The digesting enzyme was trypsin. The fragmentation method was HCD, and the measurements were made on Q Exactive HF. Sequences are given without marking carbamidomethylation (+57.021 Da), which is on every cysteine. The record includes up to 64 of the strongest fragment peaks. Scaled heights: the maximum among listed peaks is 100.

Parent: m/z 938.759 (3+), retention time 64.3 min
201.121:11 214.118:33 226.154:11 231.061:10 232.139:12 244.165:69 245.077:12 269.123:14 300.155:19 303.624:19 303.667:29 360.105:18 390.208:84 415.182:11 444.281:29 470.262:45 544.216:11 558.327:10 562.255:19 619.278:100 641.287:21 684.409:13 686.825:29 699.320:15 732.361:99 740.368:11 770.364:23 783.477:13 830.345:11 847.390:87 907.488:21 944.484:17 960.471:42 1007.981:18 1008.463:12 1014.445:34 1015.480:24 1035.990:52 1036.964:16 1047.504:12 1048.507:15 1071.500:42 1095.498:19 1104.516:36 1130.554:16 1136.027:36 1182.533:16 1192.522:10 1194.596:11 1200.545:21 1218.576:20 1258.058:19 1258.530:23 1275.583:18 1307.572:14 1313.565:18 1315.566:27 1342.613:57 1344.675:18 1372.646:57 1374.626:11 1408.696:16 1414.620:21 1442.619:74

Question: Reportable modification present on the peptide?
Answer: Modifications to report: none.

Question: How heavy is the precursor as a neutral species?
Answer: Mass (neutral) 2813.255 Da, computed as (m/z − 1.00728) × 3.

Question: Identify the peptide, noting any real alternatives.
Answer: ALDDEEAGGRPAMEPGNGSLDLGGDSAGR - confident

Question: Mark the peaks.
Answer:
201.121: internal SL
231.061: internal DD
232.139: y2
245.077: internal DE
269.123: internal PGN
300.155: b3
360.105: internal DDE
390.208: y4
415.182: b4
544.216: b5
562.255: y6
619.278: y7
686.825: y15++
732.361: y8
847.390: y9
960.471: y10
1014.445: b10
1035.990: y22++
1047.504: y11
1048.507: y11 isotope
1071.500: y23++
1104.516: y12
1136.027: y24++
1182.533: b12
1200.545: y25++
1218.576: y13
1258.058: y26++
1275.583: y14
1313.565: b13
1315.566: y27++
1372.646: y15
1414.620: a14
1442.619: b14